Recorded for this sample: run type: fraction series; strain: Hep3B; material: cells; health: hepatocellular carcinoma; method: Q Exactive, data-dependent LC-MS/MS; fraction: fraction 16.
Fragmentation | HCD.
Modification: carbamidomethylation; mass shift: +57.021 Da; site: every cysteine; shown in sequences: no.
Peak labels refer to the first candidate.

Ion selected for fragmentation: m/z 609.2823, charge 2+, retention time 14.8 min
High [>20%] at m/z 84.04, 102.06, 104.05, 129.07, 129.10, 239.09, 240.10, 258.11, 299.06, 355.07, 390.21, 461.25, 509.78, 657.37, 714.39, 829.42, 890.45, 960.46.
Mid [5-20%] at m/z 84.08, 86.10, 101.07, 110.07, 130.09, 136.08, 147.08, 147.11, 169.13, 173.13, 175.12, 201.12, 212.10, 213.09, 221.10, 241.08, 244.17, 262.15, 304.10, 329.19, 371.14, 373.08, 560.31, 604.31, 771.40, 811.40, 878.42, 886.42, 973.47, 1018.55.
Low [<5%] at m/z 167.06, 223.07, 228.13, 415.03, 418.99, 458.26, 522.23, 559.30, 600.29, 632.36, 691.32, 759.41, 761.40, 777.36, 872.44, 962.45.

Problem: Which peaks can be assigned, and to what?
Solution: y1 = 175.12; y2 = 262.15; y4 = 390.21; y5 = 461.25; y7 = 657.37; y7^2 = 329.19; y8 = 714.39; y9 = 829.42; y10 = 960.46; b2 = 258.11; y9-H2O = 811.40; b2-H2O = 240.10; b2-NH3 = 241.08; b3-H2O = 371.14; a1 = 102.06; internal AG = 129.07; internal VAG = 228.13; internal MN[+0.9840]G = 304.10; imm E-H2O = 84.04; imm Q = 101.07; imm M = 104.05

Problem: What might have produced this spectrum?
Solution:
1. EQMN[+0.9840]GPVAGASR: high, 99%
Further peaks fit a co-eluting peptide: SLKEESVEAVK, 2+, precursor 609.83. Ions: y1 = 147.11; b2 = 201.12; b4 = 458.26; y6 = 632.36; y7 = 761.40; y8 = 890.45; y9 = 1018.55